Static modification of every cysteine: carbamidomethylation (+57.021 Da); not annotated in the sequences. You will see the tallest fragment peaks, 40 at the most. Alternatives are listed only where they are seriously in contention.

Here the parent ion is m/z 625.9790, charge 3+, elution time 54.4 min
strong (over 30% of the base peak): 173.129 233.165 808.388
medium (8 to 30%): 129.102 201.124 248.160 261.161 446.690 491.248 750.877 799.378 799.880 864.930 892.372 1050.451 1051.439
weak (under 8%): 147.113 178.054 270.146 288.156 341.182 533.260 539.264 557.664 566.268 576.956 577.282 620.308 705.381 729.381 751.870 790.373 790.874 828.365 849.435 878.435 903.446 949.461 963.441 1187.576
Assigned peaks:
y1 +K 147.11
y2 +T 248.16
y5 +GGE 491.25
y7 +TI 705.38
y9 +GS 849.44
y12 +HSN 1187.58
y15++ +GKQ 750.88
y16++ +N(+0.98) 808.39
y16+++ 539.26
y17++ +I 864.93
y17+++ 576.96
b2 +FI 261.16
y1-H2O 129.10
y16-H2O++ 799.38
y16-NH3++ 799.88
a2 233.17
parent-NH3+++ 620.31
Top candidate: FIN(+0.98)GKQHSNGSTIGGETK
Posterior probability: 98%
Modified residues: deamidation on N3
Formula: C79H126N24O29
Precursor mass error: +1.6 ppm
Explained intensity: 61%
Bonds covered: 9 of 17
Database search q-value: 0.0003
Source protein: 5'-3' exoribonuclease 1 (XRN1, P22147)
Location: 1473-1490

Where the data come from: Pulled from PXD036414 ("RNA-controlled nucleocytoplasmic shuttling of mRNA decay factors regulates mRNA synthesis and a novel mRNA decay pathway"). Organism of origin: Saccharomyces cerevisiae. The sample: treatment: anti-FLAG pull-down (bait Xrn1-FLAG); extract: SDS-PAGE in-gel tryptic digest. Digestion was done with trypsin. The spectra come from Q Exactive, and fragmentation was by HCD.